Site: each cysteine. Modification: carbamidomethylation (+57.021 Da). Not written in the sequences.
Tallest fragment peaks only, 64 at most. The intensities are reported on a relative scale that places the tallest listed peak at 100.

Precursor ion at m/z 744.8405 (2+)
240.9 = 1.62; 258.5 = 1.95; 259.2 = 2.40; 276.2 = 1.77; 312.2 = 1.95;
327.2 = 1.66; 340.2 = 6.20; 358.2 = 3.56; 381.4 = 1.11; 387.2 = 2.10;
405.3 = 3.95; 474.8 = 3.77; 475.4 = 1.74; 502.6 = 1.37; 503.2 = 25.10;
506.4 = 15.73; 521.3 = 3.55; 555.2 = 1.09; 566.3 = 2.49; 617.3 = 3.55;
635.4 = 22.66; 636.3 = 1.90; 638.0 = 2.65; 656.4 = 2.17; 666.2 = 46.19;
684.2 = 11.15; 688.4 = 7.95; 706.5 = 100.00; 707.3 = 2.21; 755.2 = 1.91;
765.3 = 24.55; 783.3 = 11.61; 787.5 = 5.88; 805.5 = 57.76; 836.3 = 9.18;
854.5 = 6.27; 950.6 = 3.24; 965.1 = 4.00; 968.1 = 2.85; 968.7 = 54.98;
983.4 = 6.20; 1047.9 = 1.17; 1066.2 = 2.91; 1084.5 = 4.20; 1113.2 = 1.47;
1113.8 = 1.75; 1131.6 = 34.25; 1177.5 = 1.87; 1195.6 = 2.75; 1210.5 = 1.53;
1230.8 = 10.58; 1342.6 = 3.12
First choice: EEVYYVAETEEK (99%)
Modified residues: none | Theoretical neutral mass: 1487.6668 Da | Share of listed intensity explained: 92% | Bonds covered: 8 of 11 | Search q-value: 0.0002 | From protein: Replication initiation factor RepA (repA, Q84BM6) | Residues: 35-46 | Protein's organism: Bacillus subtilis | Order not shown by the fragments: E10-K12
Explained peaks:
405.3  y(3)
506.4  y(4)
635.4  y(5)
706.5  y(6)
805.5  y(7)
968.7  y(8)
1131.6  y(9)
566.3  y(9)²⁺
1230.8  y(10)
358.2  b(3)
521.3  b(4)
684.2  b(5)
783.3  b(6)
854.5  b(7)
983.4  b(8)
1084.5  b(9)
387.2  y(3)-H2O
617.3  y(5)-H2O
688.4  y(6)-H2O
787.5  y(7)-H2O
950.6  y(8)-H2O
340.2  b(3)-H2O
503.2  b(4)-H2O
666.2  b(5)-H2O
765.3  b(6)-H2O
836.3  b(7)-H2O
1195.6  b(10)-H2O
656.4  a(5)
636.3  y(5) isotope
707.3  y(6) isotope

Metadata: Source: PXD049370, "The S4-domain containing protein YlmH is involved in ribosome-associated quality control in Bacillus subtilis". Sampled organism(s): Bacillus subtilis subsp. subtilis str. 168. Conditions of this sample: strain: 168; material: cells; medium: LB; extract: anti-FLAG affinity pull-down, in-gel tryptic digest. The digesting enzyme was trypsin. Instrument = Q Exactive Plus. The fragment scans are low resolution (about ±0.5 m/z).